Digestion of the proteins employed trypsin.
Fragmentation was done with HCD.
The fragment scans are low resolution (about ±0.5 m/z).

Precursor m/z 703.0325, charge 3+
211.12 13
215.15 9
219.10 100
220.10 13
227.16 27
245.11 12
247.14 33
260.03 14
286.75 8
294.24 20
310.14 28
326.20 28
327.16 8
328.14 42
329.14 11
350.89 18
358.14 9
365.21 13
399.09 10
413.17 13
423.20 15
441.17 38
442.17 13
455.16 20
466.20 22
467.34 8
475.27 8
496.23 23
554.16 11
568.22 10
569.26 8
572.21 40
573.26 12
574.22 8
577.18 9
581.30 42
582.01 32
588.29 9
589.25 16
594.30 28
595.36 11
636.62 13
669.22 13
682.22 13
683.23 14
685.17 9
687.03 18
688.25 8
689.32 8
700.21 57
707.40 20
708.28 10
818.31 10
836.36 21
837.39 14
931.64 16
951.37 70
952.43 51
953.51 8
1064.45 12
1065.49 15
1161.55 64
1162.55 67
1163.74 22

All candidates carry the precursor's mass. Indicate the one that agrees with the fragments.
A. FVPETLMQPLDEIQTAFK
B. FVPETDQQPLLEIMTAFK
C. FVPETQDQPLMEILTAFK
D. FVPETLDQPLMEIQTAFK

Selected: A, FVPETLMQPLDEIQTAFK.

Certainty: high
Interpreted peaks: [(219.10, "a(2)+"), (951.37, "y(8)+"), (1161.55, "y(10)+"), (952.43, "y(8)+ isotope"), (581.30, "y(10)++"), (572.21, "y(10)-H2O++"), (247.14, "b(2)+"), (594.30, "y(5)+"), (326.20, "b(3)-H2O+"), (466.20, "y(4)+"), (836.36, "y(7)+"), (707.40, "y(6)+"), (455.16, "b(4)-H2O+"), (294.24, "y(2)+"), (837.39, "y(7)+ isotope"), (365.21, "y(3)+"), (1064.45, "y(9)+"), (595.36, "y(5)+ isotope"), (708.28, "y(6)+ isotope"), (818.31, "b(7)+"), (467.34, "y(4)+ isotope")]